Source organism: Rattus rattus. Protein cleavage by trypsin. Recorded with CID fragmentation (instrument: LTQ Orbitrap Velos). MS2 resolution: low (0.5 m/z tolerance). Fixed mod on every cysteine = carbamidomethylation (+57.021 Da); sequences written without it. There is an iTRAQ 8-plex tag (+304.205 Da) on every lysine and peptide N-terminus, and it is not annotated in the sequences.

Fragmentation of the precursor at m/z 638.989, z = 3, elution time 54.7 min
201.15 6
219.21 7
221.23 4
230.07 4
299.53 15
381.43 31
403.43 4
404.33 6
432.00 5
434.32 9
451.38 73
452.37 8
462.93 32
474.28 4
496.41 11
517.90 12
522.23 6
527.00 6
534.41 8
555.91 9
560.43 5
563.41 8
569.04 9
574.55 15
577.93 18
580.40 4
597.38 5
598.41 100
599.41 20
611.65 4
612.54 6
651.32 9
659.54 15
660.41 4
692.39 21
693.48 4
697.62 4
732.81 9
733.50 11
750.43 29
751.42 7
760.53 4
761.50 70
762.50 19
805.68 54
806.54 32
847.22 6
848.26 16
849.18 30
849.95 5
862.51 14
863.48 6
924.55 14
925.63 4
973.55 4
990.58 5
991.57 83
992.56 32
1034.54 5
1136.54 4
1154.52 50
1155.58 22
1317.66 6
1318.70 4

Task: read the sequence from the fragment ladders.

The precursor's neutral mass is 1913.945 Da, given m/z 638.989 and charge 3+.

Start at 19.018 (water plus a proton) and follow the y series from the C-terminus:
y1 451.38: +432.36 = K(+304.21)
y2 598.41: +147.03 = perhaps F, or M(+15.99)
y3 761.50: +163.09 = Y
y4 924.55: +163.05 = Y
What remains between the final y ion and the whole peptide (MH+)? 990.40 = a gap, not read here

b series, read from the N-terminus, beginning at a proton (1.007):
b1 434.32: +433.31 = E with the terminal +304.21
b2 563.41: +129.09 = E
b3 692.39: +128.98 = E
b4 805.68: +113.29 = L/I
b5 862.51: +56.83 = G
b6 991.57: +129.06 = E
b7 1154.52: +162.95 = Y
b8 1317.66: +163.14 = Y
Between the last b ion and the whole peptide (MH+ - H2O): 579.28 = a gap that may be F + K(+304.21), or K(+304.21) + M(+15.99) (this step gives no order)

Combined: EEELGEYY{147.03}K. These steps give only the mass of each gap. Each L may be isoleucine.

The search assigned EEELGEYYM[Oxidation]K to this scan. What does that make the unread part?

147.03 = M[Oxidation] (calculated 147.035)
Calculated mass 1913.954 Da; observed 1913.945 Da.

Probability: 0.99
Annotation:
381.43 → y3++
432.00 → b5++
434.32 → b1
451.38 → y1
452.37 → y1 isotope
462.93 → y4++
496.41 → b6++
555.91 → y6++
563.41 → b2
569.04 → b7-H2O++
577.93 → b7++
580.40 → y2-H2O
598.41 → y2
599.41 → y2 isotope
612.54 → y7++
659.54 → b8++
692.39 → b3
693.48 → b3 isotope
761.50 → y3
762.50 → y3 isotope
805.68 → b4
806.54 → b4 isotope
862.51 → b5
863.48 → b5 isotope
924.55 → y4
925.63 → y4 isotope
973.55 → b6-H2O
991.57 → b6
992.56 → b6 isotope
1136.54 → b7-H2O
1154.52 → b7
1155.58 → b7 isotope
1317.66 → b8
1318.70 → b8 isotope